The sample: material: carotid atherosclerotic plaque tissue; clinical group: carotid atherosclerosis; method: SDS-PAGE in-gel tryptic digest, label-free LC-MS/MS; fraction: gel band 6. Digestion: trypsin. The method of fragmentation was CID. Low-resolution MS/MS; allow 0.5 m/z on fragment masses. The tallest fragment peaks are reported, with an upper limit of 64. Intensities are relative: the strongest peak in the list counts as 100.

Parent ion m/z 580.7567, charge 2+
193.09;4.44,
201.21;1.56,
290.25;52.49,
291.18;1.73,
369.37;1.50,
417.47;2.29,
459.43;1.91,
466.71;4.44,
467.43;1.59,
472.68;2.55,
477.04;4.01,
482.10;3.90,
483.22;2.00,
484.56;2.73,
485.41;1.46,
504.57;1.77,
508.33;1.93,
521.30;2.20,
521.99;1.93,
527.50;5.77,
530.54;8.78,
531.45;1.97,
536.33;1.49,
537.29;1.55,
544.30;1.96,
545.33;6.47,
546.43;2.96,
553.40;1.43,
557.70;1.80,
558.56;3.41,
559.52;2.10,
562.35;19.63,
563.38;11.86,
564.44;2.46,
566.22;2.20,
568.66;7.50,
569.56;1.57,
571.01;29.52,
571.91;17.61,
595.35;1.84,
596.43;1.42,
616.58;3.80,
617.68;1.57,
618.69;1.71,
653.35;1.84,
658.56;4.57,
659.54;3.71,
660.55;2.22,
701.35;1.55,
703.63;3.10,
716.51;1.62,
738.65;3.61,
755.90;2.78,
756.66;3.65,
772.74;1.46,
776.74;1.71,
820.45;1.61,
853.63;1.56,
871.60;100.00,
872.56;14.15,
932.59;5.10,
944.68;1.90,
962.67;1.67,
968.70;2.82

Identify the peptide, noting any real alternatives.
DLSEAHFAPC[Propionamide] 0.90

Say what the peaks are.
{"y1": 193.09, "y2": 290.25, "a4": 417.47, "b8": 871.60, "b8 isotope": 872.56, "y8": 932.59, "b9": 968.70}